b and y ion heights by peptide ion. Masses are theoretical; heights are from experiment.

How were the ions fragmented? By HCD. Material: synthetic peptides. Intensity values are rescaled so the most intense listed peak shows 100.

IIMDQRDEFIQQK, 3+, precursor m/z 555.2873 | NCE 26
147.113 2 y1
227.175 11 b2
275.171 2 y2
403.230 2 y3
596.309 18 y9(2+)
653.823 10 y10(2+)
719.343 100 y11(2+)
775.885 24 y12(2+)

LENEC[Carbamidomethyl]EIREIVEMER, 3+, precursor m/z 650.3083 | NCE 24
175.119 2 y1
243.134 21 b2
357.177 2 b3
435.202 2 y3
486.219 1 b4
531.274 7 y8(2+)
564.245 5 y4
587.264 6 b9(2+)
643.806 2 b10(2+)
652.337 2 y10(2+)
663.313 12 y5
732.353 15 y11(2+)
796.874 13 y12(2+)
853.895 100 y13(2+)
918.417 26 y14(2+)
1173.521 2 b9

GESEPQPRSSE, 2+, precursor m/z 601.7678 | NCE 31
148.060 3 y1
187.071 18 b2
274.103 12 b3
400.698 49 y7(2+)
403.146 5 b4
478.226 1 y4
575.278 36 y5
628.257 2 b6
703.337 4 y6
800.390 100 y7
929.432 4 y8
1016.464 11 y9

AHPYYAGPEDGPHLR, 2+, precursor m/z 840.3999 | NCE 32
175.119 4 y1
209.103 100 b2
288.203 2 y2
306.156 4 b3
460.733 2 y8(2+)
469.219 5 b4
489.244 4 y9(2+)
522.315 3 y4
524.762 4 y10(2+)
579.336 59 y5
606.294 7 y11(2+)
632.283 6 b5
687.826 3 y12(2+)
694.363 6 y6
703.320 5 b6
736.352 46 y13(2+)
760.341 2 b7
804.881 4 y14(2+)
823.406 1 y7
920.458 20 y8
977.480 37 y9
1048.517 35 y10
1101.464 3 b10
1211.580 30 y11
1374.644 11 y12
1471.696 84 y13

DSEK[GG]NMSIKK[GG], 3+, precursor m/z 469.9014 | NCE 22
203.066 38 b2
261.156 14 y1
295.187 8 y4(2+)
332.109 7 b3
344.648 9 b5(2+)
360.707 15 y5(2+)
389.251 23 y2
410.169 20 b6(2+)
417.729 20 y6(2+)
453.685 16 b7(2+)
502.335 53 y3
538.798 33 y7(2+)
574.247 11 b4
589.367 100 y4
603.319 52 y8(2+)
646.835 17 y9(2+)
688.290 55 b5
720.407 19 y5
819.330 12 b6
1019.446 10 b8

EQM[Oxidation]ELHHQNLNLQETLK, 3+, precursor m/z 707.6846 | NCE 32
147.113 91 y1
258.108 53 b2
260.197 47 y2
361.245 58 y3
490.287 40 y4
525.227 9 b8(2+)
582.249 19 b9(2+)
600.833 6 y10(2+)
618.346 51 y5
669.362 69 y11(2+)
695.812 23 b11(2+)
731.430 49 y6
737.892 67 y12(2+)
752.354 24 b12(2+)
784.329 8 b6
794.434 35 y13(2+)
816.383 10 b13(2+)
845.473 100 y7
858.955 38 y14(2+)
880.905 9 b14(2+)
921.388 6 b7
932.473 51 y15(2+)
958.557 42 y8
1072.600 60 y9
1200.658 29 y10
1337.717 22 y11

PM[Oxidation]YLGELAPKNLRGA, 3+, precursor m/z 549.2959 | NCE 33
245.095 41 b2
303.178 3 y3
329.703 6 y6(2+)
378.230 95 y7(2+)
408.159 16 b3
413.748 15 y8(2+)
416.262 5 y4
470.290 16 y9(2+)
521.243 9 b4
530.305 35 y5
534.812 4 y10(2+)
563.322 30 y11(2+)
578.264 5 b5
619.864 27 y12(2+)
658.399 18 y6
701.396 53 y13(2+)
707.307 39 b6
755.452 100 y7
774.914 17 y14(2+)
820.391 11 b7
826.489 23 y8
891.428 3 b8
939.573 9 y9
1068.616 2 y10
1125.637 12 y11
1238.722 2 y12

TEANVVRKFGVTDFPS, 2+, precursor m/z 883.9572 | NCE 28
203.103 100 y2
231.098 22 b2
302.135 8 b3
350.171 25 y3
416.178 12 b4
515.246 12 b5
566.246 3 y5
651.862 7 b12(2+)
709.375 65 b13(2+)
722.336 3 y7
733.394 5 y13(2+)
768.912 42 y14(2+)
770.416 11 b7
782.910 36 b14(2+)
831.436 9 b15(2+)
898.510 12 b8
1045.579 9 b9
1201.669 15 b11
1252.668 5 y11
1302.716 4 b12
1417.743 30 b13
1564.812 18 b14

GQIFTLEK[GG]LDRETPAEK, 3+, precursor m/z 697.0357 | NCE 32
147.113 11 y1
186.087 100 b2
276.155 10 y2
299.171 16 b3
347.193 4 y3
415.722 1 y7(2+)
444.245 38 y4
473.235 2 y8(2+)
529.777 2 y9(2+)
545.293 6 y5
650.846 10 y10(2+)
674.336 4 y6
715.368 16 y11(2+)
771.910 22 y12(2+)
772.907 6 b12(2+)
822.434 52 y13(2+)
823.431 16 b13(2+)
830.437 10 y7
895.968 61 y14(2+)
945.464 6 y8
952.510 22 y15(2+)
1058.548 8 y9
1300.686 5 y10
1429.728 5 y11
1542.812 2 y12

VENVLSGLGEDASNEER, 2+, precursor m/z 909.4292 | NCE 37
175.119 25 y1
229.118 48 b2
304.162 22 y2
343.161 100 b3
433.204 5 y3
442.230 15 b4
547.247 5 y4
555.314 2 b5
634.279 10 y5
699.367 2 b7
705.316 64 y6
820.343 19 y7
949.386 8 y8
1006.407 49 y9
1119.491 12 y10
1176.513 36 y11
1263.545 63 y12
1376.629 34 y13
1475.697 4 y14
1589.740 2 y15

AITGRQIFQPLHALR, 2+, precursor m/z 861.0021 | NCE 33
175.119 100 y1
185.128 21 b2
288.203 12 y2
359.240 23 y3
496.299 22 y4
499.299 52 b5
508.288 14 b9(2+)
556.814 10 b10(2+)
627.357 10 b6
681.886 52 b12(2+)
706.436 86 y6
717.404 52 b13(2+)
740.441 11 b7
768.942 10 y13(2+)
773.946 14 b14(2+)
834.494 34 y7
887.510 12 b8
981.563 62 y8
1015.568 57 b9
1094.647 24 y9
1222.705 49 y10
1225.705 46 b11
1362.764 15 b12
1546.885 21 b14

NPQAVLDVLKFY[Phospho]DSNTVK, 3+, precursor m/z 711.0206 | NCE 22
147.113 4 y1
212.103 11 b2
340.162 15 b3
411.199 13 b4
510.267 6 b5
527.218 9 y8(2+)
548.304 9 y5
591.266 19 y9(2+)
613.351 4 b11(2+)
647.808 6 y10(2+)
697.342 28 y11(2+)
738.378 4 b7
754.855 23 y12(2+)
792.379 6 b13(2+)
811.397 55 y13(2+)
860.932 57 y14(2+)
896.450 100 y15(2+)
906.360 6 y7
950.531 6 b9
960.479 19 y16(2+)
1009.006 4 y17(2+)
1053.429 9 y8